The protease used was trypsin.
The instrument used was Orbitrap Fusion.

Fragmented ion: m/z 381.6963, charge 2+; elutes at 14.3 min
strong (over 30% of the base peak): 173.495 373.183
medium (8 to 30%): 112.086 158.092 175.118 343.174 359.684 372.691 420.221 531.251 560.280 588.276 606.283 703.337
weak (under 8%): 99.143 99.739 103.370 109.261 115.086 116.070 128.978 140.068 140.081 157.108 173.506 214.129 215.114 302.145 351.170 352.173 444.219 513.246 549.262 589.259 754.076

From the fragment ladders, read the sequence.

Precursor: m/z 381.6963; charge: 2+; neutral mass: 761.378 Da.

y-ion ladder, read starting at the C-terminus, from H2O plus a proton (19.018):
y1 175.118: +156.100 = R
y(n) 420.221: +245.103 = possibly M + N
y(n) 549.262: +129.041 = E
y(n) 606.283: +57.021 = G
MH+ exceeds the last y ion by 156.10, corresponding to R

Start at 1.007 (a proton) and follow the b series from the N-terminus:
b2 214.129: +213.122 = possibly G + R, or N + V
b3 343.174: +129.045 = E
b4 444.219: +101.045 = T
b5 531.251: +87.032 = S
b6 588.276: +57.025 = G
Gap from the last b ion to MH+ - H2O: 156.10 = R

The match is RGETSGR (calculated mass 761.378 Da).

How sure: very strong
Peaks accounted for: 112.086 [Imm-R-NH3], 157.108 [y(1)-H2O], 158.092 [y(1)-NH3], 175.118 [y(1)], 214.129 [b(2)], 215.114 [y(2)-NH3], 302.145 [y(3)-NH3], 343.174 [b(3)], 372.691 [precursor-H2O++], 373.183 [precursor-NH3++], 420.221 [y(4)], 444.219 [b(4)], 513.246 [b(5)-H2O], 531.251 [b(5)], 549.262 [y(5)], 560.280 [a(6)], 588.276 [b(6)], 589.259 [y(6)-NH3], 606.283 [y(6)]